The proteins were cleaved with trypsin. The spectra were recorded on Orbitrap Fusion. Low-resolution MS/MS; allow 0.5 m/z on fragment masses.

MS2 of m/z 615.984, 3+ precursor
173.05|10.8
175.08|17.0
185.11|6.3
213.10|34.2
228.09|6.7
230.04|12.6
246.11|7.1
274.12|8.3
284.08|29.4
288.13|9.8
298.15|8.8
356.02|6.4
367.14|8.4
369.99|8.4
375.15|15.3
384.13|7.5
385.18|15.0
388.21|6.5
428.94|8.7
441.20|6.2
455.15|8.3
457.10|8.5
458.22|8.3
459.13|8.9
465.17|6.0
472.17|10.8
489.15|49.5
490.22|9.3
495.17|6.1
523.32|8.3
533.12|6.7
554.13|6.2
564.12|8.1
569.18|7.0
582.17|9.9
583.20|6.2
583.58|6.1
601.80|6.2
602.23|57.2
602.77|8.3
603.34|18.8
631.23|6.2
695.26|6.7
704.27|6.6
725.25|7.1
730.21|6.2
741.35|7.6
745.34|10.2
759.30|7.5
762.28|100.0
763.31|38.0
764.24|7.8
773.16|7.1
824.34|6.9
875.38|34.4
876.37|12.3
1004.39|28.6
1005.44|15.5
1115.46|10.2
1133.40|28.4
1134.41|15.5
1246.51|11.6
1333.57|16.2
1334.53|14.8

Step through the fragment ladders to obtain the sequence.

At charge 3+, a precursor m/z of 615.984 gives a neutral mass of 1844.930 Da.

Start at 19.018 (water plus a proton) and follow the y series from the C-terminus:
y1 175.08: +156.06 = R
y2 288.13: +113.05 = L/I
y3 375.15: +87.02 = S
y4 489.15: +114.00 = N
y5 602.23: +113.08 = L/I
y6 762.28: +160.05 = C(+57.02)
y7 875.38: +113.10 = L/I
y8 1004.39: +129.01 = E
y9 1133.40: +129.01 = E
y10 1246.51: +113.11 = L/I
y11 1333.57: +87.06 = S
How far from the last y ion to MH+? 512.37 = a gap of unknown composition

b ladder (N-terminus first), start = proton (1.007):
b2 213.10: +212.09 = perhaps D + P, or L/I + V (order unknown)
b3 284.08: +70.98 = A
b4 385.18: +101.10 = T

Joining the ladders at b 385.18 and y 1333.57: 128.19 = K/Q

The steps fix [212.09]AT(K/Q)SLEELC(cam)LNSLR, where a mass stands for residues that they leave open. I and L are not distinguished.

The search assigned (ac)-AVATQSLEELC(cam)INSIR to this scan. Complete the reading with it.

212.09: (ac)-AV, 212.116 by calculation
Peptide mass: 1844.930 Da (calculated).

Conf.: 99%
Peak annotations: y_1 = 175.08; a_2 = 185.11; b_2 = 213.10; b_3 = 284.08; y_2 = 288.13; b_4-H2O = 367.14; y_3 = 375.15; b_4 = 385.18; y_4-NH3 = 472.17; y_4 = 489.15; y_4 isotope = 490.22; b_5-H2O = 495.17; b_6-H2O = 582.17; y_5 = 602.23; b_7-H2O = 695.26; y_6-NH3 = 745.34; y_6 = 762.28; y_6 isotope = 763.31; b_8-H2O = 824.34; y_7 = 875.38; y_7 isotope = 876.37; y_8 = 1004.39; y_8 isotope = 1005.44; y_9-H2O = 1115.46; y_9 = 1133.40; y_9 isotope = 1134.41; y_10 = 1246.51; y_11 = 1333.57; y_11 isotope = 1334.53